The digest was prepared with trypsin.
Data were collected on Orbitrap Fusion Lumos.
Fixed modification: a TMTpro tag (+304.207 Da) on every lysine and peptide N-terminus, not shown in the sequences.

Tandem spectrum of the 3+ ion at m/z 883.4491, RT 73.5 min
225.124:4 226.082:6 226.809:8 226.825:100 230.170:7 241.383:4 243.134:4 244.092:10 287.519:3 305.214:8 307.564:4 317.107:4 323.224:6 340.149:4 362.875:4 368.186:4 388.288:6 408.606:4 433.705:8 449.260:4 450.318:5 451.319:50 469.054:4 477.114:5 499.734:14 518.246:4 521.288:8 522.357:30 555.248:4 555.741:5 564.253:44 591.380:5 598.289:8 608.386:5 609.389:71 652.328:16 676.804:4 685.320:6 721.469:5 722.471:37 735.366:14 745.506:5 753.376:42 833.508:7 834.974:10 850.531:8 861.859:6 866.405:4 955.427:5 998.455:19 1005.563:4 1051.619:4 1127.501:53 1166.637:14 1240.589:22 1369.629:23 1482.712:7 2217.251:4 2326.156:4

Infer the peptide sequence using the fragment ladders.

A precursor at m/z 883.4491 with charge 3+ means a neutral mass of 2647.325 Da.

The y ions, taken from the C-terminus, build up from water plus a proton (19.018):
y1 451.319: +432.301 = K(+304.21)
y2 522.357: +71.038 = A
y3 609.389: +87.032 = S
y4 722.471: +113.082 = L/I
y5 850.531: +128.060 = Q
y 1166.637: +316.106 = residues not identified by this step
Final y -> MH+: 1481.70 = residues not identified by this step

The b ladder begins at 1.007 (a proton) and is read from the N-terminus:
b2 521.288: +520.281 = perhaps C + L/I, or D + T, or E + S, after taking off the terminal +304.21 (order unknown)
b3 652.328: +131.040 = M
b4 753.376: +101.048 = T
b6 998.455: +245.079 = perhaps M + N (order unknown)
b7 1127.501: +129.046 = E
b8 1240.589: +113.088 = L/I
b9 1369.629: +129.040 = E
b10 1482.712: +113.083 = L/I

Reading, N- to C-terminus: [gap 520.281]MT[gap 245.079]ELEL[gap 316.106]QLSAK (unresolved stretches are given as masses). I and L are not distinguished.

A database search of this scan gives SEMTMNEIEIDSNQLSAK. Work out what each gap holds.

520.281 Da is (tmtpro)-SE, whose residues add up to 520.282.
245.079 Da is MN, whose residues add up to 245.083.
316.106 Da is DSN, whose residues add up to 316.102.
Whole peptide: calculated 2647.333 Da, measured 2647.325.

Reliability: very strong, 99%
Peak assignments: 225.124 (internal EI-18) | 226.082 (internal NE-18) | 243.134 (internal EI) | 244.092 (internal NE) | 305.214 (whole tag) | 317.107 (internal DSN) | 451.319 (y1) | 521.288 (b2) | 522.357 (y2) | 591.380 (y3-18) | 609.389 (y3) | 652.328 (b3) | 722.471 (y4) | 735.366 (b4-18) | 753.376 (b4) | 833.508 (y5-17) | 850.531 (y5) | 866.405 (b5-18) | 998.455 (b6) | 1127.501 (b7) | 1166.637 (y8) | 1240.589 (b8) | 1369.629 (b9) | 1482.712 (b10)